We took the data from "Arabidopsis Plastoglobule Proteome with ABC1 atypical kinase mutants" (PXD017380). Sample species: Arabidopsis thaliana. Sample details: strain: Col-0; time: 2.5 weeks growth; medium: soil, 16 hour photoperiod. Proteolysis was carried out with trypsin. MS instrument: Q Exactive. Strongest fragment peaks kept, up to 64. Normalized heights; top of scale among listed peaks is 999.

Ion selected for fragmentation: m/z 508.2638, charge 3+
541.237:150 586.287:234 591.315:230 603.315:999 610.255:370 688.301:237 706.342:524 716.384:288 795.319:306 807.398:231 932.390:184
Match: KALDYDTLNENVK
Reliability: fairly high
Elemental formula: C66H107N17O24; Theoretical neutral mass: 1521.7675 Da; Intensity explained: 67%; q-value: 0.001; Protein match: Glutamate--glyoxylate aminotransferase 1 (GGAT1, Q9LR30); Residues: 4-16; Cleavage: one end was not made by the enzyme; Residues the ladder does not order: K1-Y5, N9-K13
Ion assignments:
y5+	603.315
y6+	716.384
b5+	591.315
b6+	706.342
b7+	807.398
y5-NH3+	586.287